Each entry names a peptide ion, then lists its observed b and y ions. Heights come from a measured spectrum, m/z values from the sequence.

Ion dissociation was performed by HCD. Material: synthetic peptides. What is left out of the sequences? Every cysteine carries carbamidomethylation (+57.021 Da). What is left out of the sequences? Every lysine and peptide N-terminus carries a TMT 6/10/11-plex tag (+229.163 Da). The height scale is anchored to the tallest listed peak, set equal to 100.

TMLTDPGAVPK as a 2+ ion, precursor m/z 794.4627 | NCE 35
-----
331.2179;16 b1
376.2757;8 y1
462.2584;20 b2
473.3285;100 y2
572.3969;7 y3
575.3424;13 b3
643.4340;2 y4
676.3901;8 b4
700.4555;2 y5
791.4171;55 b5
797.5082;33 y6
912.5352;1 y7
945.4913;3 b7
1013.5829;2 y8
1016.5284;9 b8
1115.5968;4 b9
-----

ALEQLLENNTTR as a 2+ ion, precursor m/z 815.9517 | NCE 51
-----
175.1190;45 y1
276.1666;13 y2
301.2073;100 b1
377.2143;5 y3
414.2914;47 b2
491.2572;3 y4
543.3340;67 b3
605.3002;6 y5
671.3926;55 b4
734.3428;1 y6
784.4766;11 b5
897.5607;1 b6
-----

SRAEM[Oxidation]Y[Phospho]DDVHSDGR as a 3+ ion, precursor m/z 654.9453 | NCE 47
-----
175.1190;14 y1
232.1404;100 y2
237.1553;12 b2++
272.6739;4 b3++
286.1328;14 y5++
317.2022;4 b1
335.6670;2 y6++
337.1952;18 b4++
347.1674;8 y3
434.1994;23 y4
473.3033;3 b2
544.3405;2 b3
571.2583;19 y5
647.2546;4 b8++
670.3267;16 y6
673.3831;4 b4
785.3536;7 y7
900.3806;3 y8
-----

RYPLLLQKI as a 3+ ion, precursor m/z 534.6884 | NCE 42
-----
132.1019;6 y1
193.6393;33 b1++
275.1710;11 b2++
323.6974;30 b3++
380.2394;69 b4++
386.2713;33 b1
436.7814;69 b5++
489.3598;86 y2
493.3234;31 b6++
549.3347;8 b2
557.3527;35 b7++
617.4184;100 y3
646.3874;5 b3
730.5024;74 y4
759.4715;33 b4
843.5865;20 y5
872.5555;34 b5
985.6396;16 b6
1053.7234;5 y7
1113.6982;10 b7
-----

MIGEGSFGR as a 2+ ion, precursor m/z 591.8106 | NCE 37
-----
175.1190;60 y1
232.1404;11 y2
361.2107;100 b1
379.2088;8 y3
466.2408;6 y4
474.2948;44 b2
523.2623;81 y5
531.3162;24 b3
652.3049;7 y6
660.3588;48 b4
709.3264;61 y7
717.3802;47 b5
804.4123;83 b6
822.4105;80 y8
951.4807;18 b7
-----

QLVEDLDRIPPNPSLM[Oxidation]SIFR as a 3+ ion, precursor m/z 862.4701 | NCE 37
-----
120.0811;10 Imm-F
175.1190;55 y1
322.1874;5 y2
358.2288;55 b1
435.2714;10 y3
471.3128;40 b2
522.3035;10 y4
570.3813;30 b3
599.8351;100 b8++
637.8317;10 y11++
656.3771;25 b9++
699.4238;25 b4
704.9035;10 b10++
772.4243;15 y13++
810.4514;30 b12++
814.4508;85 b5
886.4798;10 y15++
902.4938;30 b14++
927.5349;15 b6
959.0358;5 b15++
1042.5618;25 b7
1274.6561;10 y11
-----

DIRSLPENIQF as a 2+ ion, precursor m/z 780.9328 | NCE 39
-----
166.0863;23 y1
294.1448;9 y2
345.1971;50 b1
407.7528;11 b5++
456.2792;10 b6++
458.2812;8 b2
520.8005;56 b7++
577.8220;100 b8++
614.3823;8 b3
634.3640;14 b9++
698.3933;11 b10++
701.4144;5 b4
747.3672;2 y6
814.4984;5 b5
1040.5938;9 b7
1154.6367;19 b8
1216.6685;10 y10
1267.7208;2 b9
-----

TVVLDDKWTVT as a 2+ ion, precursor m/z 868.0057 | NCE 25
-----
219.1339;1 y2
331.2179;11 b1
430.2863;14 b2
529.3547;14 b3
615.3789;10 b7++
642.4388;6 b4
708.4186;23 b8++
757.4657;20 b5
758.9424;45 b9++
808.4766;100 b10++
863.5188;19 y5
872.4927;19 b6
978.5458;11 y6
1093.5728;4 y7
1206.6567;4 y8
1305.7252;4 y9
1404.7936;2 y10
-----

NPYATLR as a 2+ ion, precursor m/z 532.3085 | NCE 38
-----
175.1190;93 y1
288.2030;7 y2
344.2131;100 b1
360.7056;2 y6++
389.2507;4 y3
441.2659;9 b2
460.2878;7 y4
604.3292;24 b3
623.3511;6 y5
675.3663;34 b4
720.4039;61 y6
776.4140;32 b5
889.4981;8 b6
-----